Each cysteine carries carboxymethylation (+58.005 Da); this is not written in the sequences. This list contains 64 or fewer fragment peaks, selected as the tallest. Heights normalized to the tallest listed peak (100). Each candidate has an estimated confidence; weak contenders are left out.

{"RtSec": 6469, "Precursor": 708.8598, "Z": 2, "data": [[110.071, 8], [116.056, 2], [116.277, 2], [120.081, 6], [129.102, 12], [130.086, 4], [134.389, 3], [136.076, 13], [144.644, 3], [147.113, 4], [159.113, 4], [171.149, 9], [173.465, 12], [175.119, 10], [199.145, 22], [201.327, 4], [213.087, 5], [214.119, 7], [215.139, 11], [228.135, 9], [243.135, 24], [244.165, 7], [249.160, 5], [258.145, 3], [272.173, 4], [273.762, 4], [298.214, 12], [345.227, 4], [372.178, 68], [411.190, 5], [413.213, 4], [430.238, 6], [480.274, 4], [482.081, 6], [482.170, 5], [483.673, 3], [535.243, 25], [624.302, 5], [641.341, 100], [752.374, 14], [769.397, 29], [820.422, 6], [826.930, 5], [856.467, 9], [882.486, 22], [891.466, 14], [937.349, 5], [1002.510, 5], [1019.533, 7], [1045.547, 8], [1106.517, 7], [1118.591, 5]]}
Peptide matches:
#1 [Formyl]-TIEYLQPNPASR (0.90)
Modified residues: formylation on the N-terminus | Error: +0.4 ppm | Matched intensity: 57% | Bonds covered: 7 of 11 | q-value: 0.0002 | Observed mass: 1415.705 Da
Peaks accounted for:
immonium Y: 136.076
y1: 175.119
a2: 215.139
b2: 243.135
b3: 372.178
y4-NH3: 413.213
y4: 430.238
b4: 535.243
y6: 641.341
y7-NH3: 752.374
y7: 769.397
y8: 882.486
y9: 1045.547

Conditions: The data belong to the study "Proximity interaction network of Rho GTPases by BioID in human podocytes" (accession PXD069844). Sample species: Homo sapiens. Doxycycline-induced BirA-Rho GTPase, 50 uM biotin 16 h, RIPA lysis, streptavidin pulldown, gel stacking band, trypsin digestion, nanoLC 3 h gradient, Orbitrap Fusion HCD, Mascot search. The sample: material: immortalized podocytes, streptavidin pulldown; treatment: BioID bait Cdc42; genotype: wild type. Digestion: trypsin. Analysis was carried out on Orbitrap Fusion.